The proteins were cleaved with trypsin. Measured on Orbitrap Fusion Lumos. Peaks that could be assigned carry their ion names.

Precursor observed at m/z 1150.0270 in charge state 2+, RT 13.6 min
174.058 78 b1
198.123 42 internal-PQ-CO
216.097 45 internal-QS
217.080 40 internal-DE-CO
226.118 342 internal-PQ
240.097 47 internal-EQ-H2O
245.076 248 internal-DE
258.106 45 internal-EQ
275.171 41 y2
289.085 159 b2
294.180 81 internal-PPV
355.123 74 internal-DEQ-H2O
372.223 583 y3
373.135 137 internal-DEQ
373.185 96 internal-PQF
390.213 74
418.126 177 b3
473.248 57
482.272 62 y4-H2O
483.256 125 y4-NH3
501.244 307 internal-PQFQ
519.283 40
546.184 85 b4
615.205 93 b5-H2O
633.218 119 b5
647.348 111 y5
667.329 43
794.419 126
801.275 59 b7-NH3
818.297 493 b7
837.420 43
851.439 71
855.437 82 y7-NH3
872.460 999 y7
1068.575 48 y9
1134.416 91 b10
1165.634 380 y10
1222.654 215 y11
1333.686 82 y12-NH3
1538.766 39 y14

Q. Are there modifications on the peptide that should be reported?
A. Yes. Modification entry: acetylation on the N-terminus.

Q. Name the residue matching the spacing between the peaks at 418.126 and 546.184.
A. The gap amounts to 128.058; the matching residue is glutamine (Q) at residue mass 128.059.

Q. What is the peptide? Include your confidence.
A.
- [+42.0106]-MDEQSQGMQGPPVPQFQPQK [confident, 99%]

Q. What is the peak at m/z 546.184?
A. m/z 546.184 = b4; the first 4 residues (MDEQ), charge 1+.

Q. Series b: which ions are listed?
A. b1, b2, b3, b4, b5, b7 and b10.

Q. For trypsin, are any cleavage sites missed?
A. Missed cleavages: none.